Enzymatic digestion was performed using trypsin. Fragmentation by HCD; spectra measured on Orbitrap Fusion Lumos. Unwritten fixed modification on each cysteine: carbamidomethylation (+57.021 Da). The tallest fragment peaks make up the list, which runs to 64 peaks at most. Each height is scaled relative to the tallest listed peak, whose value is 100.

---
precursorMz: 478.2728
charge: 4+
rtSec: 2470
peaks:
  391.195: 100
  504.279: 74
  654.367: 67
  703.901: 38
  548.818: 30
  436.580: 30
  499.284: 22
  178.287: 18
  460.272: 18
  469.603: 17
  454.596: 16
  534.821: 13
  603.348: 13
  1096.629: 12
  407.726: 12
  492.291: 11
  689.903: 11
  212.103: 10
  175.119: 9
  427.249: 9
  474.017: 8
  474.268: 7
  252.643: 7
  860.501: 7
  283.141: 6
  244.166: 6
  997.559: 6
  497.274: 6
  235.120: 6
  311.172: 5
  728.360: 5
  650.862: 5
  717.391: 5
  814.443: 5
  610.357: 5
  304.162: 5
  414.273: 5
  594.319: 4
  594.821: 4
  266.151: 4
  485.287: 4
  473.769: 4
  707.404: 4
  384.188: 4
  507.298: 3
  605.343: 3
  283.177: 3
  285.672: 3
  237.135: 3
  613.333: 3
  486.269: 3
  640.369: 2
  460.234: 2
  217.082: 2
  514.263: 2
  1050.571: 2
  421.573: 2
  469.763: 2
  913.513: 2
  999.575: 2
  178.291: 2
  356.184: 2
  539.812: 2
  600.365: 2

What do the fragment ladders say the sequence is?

The precursor at m/z 478.2728 with charge 4+ has a neutral mass of 1909.062 Da.

y series from the C-terminal end, starting value H2O + H+ (19.018):
y1 175.119: +156.101 = R
y2 304.162: +129.043 = E
y3 391.195: +87.033 = S
y4 504.279: +113.084 = L/I
y5 603.348: +99.069 = V
y6 717.391: +114.043 = N
y7 814.443: +97.052 = P
y8 913.513: +99.070 = V
y9 1050.571: +137.058 = H
From the final y ion to the whole peptide (MH+): 859.50 = a stretch that the mass alone does not identify

With a proton (1.007) as the starting point, the b ladder from the N-terminus reads:
b? 283.141: +282.134 = a stretch that the mass alone does not identify
b? 384.188: +101.047 = T
b? 497.274: +113.086 = L/I
b? 610.357: +113.083 = L/I
b? 860.501: +250.144 = possibly H + L/I (order not shown)
b? 997.559: +137.058 = H
b? 1096.629: +99.070 = V

From these steps alone: (282.134 Da)TLL(250.144 Da)HVPNVLSER. Any L could be I.

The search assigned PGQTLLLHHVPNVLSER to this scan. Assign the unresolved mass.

PGQ weighs 282.133, for the gap of 282.134.
LH weighs 250.143, for the gap of 250.144.
The peptide's calculated mass is 1909.053 Da.

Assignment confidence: firm
Fragment ions:
175.119: y1 +R
304.162: y2 +E
391.195: y3 +S
504.279: y4 +L
252.643: y4^2
603.348: y5 +V
717.391: y6 +N
814.443: y7 +P
407.726: y7^2
913.513: y8 +V
1050.571: y9 +H
594.319: y10^2 +H
650.862: y11^2 +L
707.404: y12^2 +L
283.141: b3 +PGQ
384.188: b4 +T
497.274: b5 +L
610.357: b6 +L
860.501: b8 +LH
997.559: b9 +H
499.284: b9^2
1096.629: b10 +V
548.818: b10^2
654.367: b12^2 +PN
436.580: b12^3
703.901: b13^2 +V
469.603: b13^3
507.298: b14^3 +L
486.269: y4-18
539.812: b10-18^2
473.769: p-18^4
474.017: p-17^4
212.103: internal-PN
217.082: internal-SE
237.135: internal-HV
311.172: internal-VPN
474.268: p-17^4 iso1
594.821: y10^2 iso1